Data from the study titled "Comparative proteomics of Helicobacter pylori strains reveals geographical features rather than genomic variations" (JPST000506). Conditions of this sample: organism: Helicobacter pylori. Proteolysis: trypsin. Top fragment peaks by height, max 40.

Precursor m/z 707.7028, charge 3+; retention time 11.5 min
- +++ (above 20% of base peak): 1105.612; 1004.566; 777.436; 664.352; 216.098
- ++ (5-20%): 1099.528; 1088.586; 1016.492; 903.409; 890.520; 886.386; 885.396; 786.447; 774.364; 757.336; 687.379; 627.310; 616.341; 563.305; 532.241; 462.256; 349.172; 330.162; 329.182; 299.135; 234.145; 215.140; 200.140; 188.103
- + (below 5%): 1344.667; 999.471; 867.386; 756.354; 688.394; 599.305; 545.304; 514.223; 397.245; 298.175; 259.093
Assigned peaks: a2+ 188.103 | internal IT 215.140 | b2+ 216.098 | y2+ 234.145 | internal EE 259.093 | b3-H2O+ 299.135 | internal QSL 329.182 | y3+ 349.172 | y4+ 462.256 | b5-H2O+ 514.223 | b5+ 532.241 | y5+ 563.305 | b6-H2O+ 627.310 | y6+ 664.352 | b7-H2O+ 756.354 | b7-NH3+ 757.336 | b7+ 774.364 | y7+ 777.436 | b8-H2O+ 885.396 | b8-NH3+ 886.386 | y8+ 890.520 | b8+ 903.409 | b9-NH3+ 999.471 | y9+ 1004.566 | b9+ 1016.492 | y10-NH3+ 1088.586 | b10-H2O+ 1099.528 | y10+ 1105.612 | b12+ 1344.667
Best match: NTTQSLEEITNIITTIDSK
Match confidence: very strong
Also possible: none close
Formula: C89H153N23O36
Theoretical neutral mass: 2120.0849 Da
Matched intensity: 88%
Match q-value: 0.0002
Order not shown by the fragments: N1-T2, T3-S5, L6-E7, S18-K19